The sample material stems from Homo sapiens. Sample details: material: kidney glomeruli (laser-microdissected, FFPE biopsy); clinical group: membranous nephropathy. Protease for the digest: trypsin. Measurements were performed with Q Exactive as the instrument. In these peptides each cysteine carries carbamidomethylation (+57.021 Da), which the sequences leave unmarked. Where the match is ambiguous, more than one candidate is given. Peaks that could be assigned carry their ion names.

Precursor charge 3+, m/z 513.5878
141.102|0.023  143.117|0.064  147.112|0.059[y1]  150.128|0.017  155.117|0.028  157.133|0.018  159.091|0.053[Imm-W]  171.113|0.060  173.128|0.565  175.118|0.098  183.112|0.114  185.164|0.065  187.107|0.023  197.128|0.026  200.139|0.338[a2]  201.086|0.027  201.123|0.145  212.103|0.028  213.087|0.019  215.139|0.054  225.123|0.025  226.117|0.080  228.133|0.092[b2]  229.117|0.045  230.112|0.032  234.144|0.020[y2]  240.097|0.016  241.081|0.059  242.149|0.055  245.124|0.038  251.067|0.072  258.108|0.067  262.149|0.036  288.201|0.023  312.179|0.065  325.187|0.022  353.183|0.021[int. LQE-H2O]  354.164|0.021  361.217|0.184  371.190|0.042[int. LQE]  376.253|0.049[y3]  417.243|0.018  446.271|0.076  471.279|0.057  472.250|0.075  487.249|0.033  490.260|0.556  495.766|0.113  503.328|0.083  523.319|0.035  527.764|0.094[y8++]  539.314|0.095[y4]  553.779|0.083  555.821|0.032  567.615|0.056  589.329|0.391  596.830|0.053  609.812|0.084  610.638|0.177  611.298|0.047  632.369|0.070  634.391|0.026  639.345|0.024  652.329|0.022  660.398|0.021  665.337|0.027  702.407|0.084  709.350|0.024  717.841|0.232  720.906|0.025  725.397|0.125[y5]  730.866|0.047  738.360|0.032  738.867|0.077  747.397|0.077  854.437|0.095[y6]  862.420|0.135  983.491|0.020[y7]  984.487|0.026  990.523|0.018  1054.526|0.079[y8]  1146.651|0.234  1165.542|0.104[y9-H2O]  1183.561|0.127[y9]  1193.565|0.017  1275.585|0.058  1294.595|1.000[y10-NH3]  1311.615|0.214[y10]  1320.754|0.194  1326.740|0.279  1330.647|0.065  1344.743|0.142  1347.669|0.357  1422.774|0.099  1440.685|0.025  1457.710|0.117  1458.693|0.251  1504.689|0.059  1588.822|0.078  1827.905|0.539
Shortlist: {"NLQEAEEWYK[Methyl]SK": "90%"}
Mods: methylation on K10 | Formula: C69H103N17O23 | Error: +0.2 ppm | Explained intensity: 26% | Measured neutral mass: 1537.742 Da